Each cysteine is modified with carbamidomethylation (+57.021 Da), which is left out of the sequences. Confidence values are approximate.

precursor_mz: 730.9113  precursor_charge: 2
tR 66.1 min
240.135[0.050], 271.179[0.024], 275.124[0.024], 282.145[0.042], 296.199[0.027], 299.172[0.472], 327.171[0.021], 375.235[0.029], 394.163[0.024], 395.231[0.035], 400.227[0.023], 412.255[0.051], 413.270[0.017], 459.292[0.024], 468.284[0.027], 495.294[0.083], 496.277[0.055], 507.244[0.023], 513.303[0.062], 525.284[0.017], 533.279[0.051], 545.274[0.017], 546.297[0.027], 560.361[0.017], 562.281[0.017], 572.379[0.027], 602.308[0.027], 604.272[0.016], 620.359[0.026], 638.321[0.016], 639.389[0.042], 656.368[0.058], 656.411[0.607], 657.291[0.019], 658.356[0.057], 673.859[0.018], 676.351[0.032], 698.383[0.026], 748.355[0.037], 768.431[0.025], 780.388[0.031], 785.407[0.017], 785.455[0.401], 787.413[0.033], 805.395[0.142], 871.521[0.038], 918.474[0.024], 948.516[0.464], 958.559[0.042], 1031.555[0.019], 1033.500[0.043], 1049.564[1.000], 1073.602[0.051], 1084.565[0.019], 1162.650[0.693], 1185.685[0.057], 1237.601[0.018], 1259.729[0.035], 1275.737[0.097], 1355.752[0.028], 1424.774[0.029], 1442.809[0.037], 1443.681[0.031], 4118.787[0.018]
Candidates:
1. NAILTYEPLALSR 0.99
PTMs: none; Molecular formula: C66H109N17O20; Precursor error: +3.1 ppm; Intensity explained: 76%; Bond coverage: 7 of 12; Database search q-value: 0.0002; Observed mass: 1459.808 Da; Order not fixed by the main ion series: N1-A2, P8-A10, L11-R13
Explained peaks:
240.135[0.050] = none, 271.179[0.024] = a3, 275.124[0.024] = none, 282.145[0.042] = b3-17, 296.199[0.027] = none, 299.172[0.472] = b3, 327.171[0.021] = none, 375.235[0.029] = y3, 394.163[0.024] = internal TYE, 395.231[0.035] = b4-17, 400.227[0.023] = none, 412.255[0.051] = b4, 413.270[0.017] = none, 459.292[0.024] = none, 468.284[0.027] = none, 495.294[0.083] = b5-18, 496.277[0.055] = b5-17, 507.244[0.023] = internal LTYE, 513.303[0.062] = b5, 525.284[0.017] = y9^2, 533.279[0.051] = none, 545.274[0.017] = none, 546.297[0.027] = none, 560.361[0.017] = none, 562.281[0.017] = none, 572.379[0.027] = none, 602.308[0.027] = none, 604.272[0.016] = none, 620.359[0.026] = none, 638.321[0.016] = none, 639.389[0.042] = y6-17, 656.368[0.058] = none, 656.411[0.607] = y6, 657.291[0.019] = none, 658.356[0.057] = b6-18, 673.859[0.018] = none, 676.351[0.032] = none, 698.383[0.026] = none, 748.355[0.037] = none, 768.431[0.025] = y7-17, 780.388[0.031] = none, 785.407[0.017] = none, 785.455[0.401] = y7, 787.413[0.033] = none, 805.395[0.142] = none, 871.521[0.038] = none, 918.474[0.024] = none, 948.516[0.464] = y8, 958.559[0.042] = none, 1031.555[0.019] = y9-18, 1033.500[0.043] = none, 1049.564[1.000] = y9, 1073.602[0.051] = none, 1084.565[0.019] = none, 1162.650[0.693] = y10, 1185.685[0.057] = none, 1237.601[0.018] = none, 1259.729[0.035] = none, 1275.737[0.097] = y11, 1355.752[0.028] = none, 1424.774[0.029] = none, 1442.809[0.037] = none, 1443.681[0.031] = none, 4118.787[0.018] = none
Probable second peptide in the scan: LCLNSGEIIQLAK/2 at m/z 729.91, with y4 459.29, y5 572.38, y8 871.52, y9 958.56, y11 1185.69

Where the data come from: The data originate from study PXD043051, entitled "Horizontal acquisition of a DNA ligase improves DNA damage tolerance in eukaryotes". The sample originates from Adineta vaga. Sample details: material: whole animal soluble protein extract. The enzyme used for digestion was trypsin. Spectra were acquired on timsTOF Pro.